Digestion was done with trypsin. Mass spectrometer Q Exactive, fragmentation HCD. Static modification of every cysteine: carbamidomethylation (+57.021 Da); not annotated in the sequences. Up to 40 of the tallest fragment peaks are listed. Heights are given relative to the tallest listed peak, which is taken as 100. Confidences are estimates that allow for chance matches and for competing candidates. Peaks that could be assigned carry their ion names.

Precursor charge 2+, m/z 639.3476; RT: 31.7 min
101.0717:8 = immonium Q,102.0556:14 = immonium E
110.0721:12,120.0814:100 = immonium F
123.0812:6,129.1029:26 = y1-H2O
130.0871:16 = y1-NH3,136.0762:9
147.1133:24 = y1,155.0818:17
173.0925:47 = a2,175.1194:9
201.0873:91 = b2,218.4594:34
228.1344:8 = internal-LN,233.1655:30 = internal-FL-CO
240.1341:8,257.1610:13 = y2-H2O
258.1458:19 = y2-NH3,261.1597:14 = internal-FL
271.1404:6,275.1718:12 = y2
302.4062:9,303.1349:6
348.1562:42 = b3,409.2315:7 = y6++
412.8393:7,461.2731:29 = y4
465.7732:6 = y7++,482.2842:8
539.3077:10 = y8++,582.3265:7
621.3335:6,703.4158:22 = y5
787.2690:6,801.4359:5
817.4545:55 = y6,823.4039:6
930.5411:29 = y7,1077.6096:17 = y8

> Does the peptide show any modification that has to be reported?
The answer is yes: a diglycine remnant of ubiquitin on K6.

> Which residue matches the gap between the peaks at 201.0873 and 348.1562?
The two peaks differ by 147.0689; this matches phenylalanine (F), residue mass 147.0684.

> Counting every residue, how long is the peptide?
10 residues long.

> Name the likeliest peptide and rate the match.
AEFLNK(+114.04)SVQK
Estimated confidence: 99%
Alternatives: none close

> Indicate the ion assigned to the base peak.
The ion observed at m/z 120.0814 is immonium F. It represents the immonium ion of phenylalanine.